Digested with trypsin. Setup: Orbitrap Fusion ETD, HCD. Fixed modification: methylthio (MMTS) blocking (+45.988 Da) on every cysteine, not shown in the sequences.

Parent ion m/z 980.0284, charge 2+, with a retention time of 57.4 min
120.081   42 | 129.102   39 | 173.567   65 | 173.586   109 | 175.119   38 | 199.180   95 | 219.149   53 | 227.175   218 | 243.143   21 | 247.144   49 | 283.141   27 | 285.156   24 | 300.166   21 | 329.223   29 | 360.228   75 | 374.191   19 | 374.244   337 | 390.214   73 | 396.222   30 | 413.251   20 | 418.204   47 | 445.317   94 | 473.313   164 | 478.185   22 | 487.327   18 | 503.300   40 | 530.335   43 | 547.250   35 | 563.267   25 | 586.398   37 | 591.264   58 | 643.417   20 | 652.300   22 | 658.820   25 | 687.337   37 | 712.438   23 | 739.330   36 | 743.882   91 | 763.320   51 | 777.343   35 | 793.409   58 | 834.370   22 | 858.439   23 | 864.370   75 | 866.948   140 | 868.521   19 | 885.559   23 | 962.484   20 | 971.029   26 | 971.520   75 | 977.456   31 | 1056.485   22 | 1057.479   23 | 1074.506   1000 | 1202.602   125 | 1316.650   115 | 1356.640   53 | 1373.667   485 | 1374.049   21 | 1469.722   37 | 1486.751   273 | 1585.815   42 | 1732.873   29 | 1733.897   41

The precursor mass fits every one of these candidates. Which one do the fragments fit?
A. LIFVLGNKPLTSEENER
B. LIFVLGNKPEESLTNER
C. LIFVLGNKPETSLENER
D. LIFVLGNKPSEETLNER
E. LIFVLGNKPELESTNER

A

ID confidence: near certain
Peaks accounted for: y9 1074.506 | y12 1373.667 | b3 374.244 | y13 1486.751 | b2 227.175 | b4 473.313 | y15²⁺ 866.948 | y10 1202.602 | y11 1316.650 | a2 199.180 | a4 445.317 | y13²⁺ 743.882 | precursor-NH3²⁺ 971.520 | internal IFV 360.228 | y7 864.370 | y14²⁺ 793.409 | y12-NH3 1356.640 | internal FV-CO 219.149 | y6 763.320 | internal FV 247.144 | y3 418.204 | y14 1585.815 | imm(F) 120.081 | y1 175.119 | y13-NH3 1469.722 | y12²⁺ 687.337 | b5 586.398 | y4 547.250 | y8 977.456 | y15 1732.873 | precursor-H2O²⁺ 971.029 | y11²⁺ 658.820 | internal LGN 285.156 | y15-NH3²⁺ 858.439 | b8 885.559 | y9-NH3 1057.479 | y9-H2O 1056.485 | internal GNK 300.166 | internal NK 243.143 | internal LGNK 413.251 | b6 643.417 | b8-NH3 868.521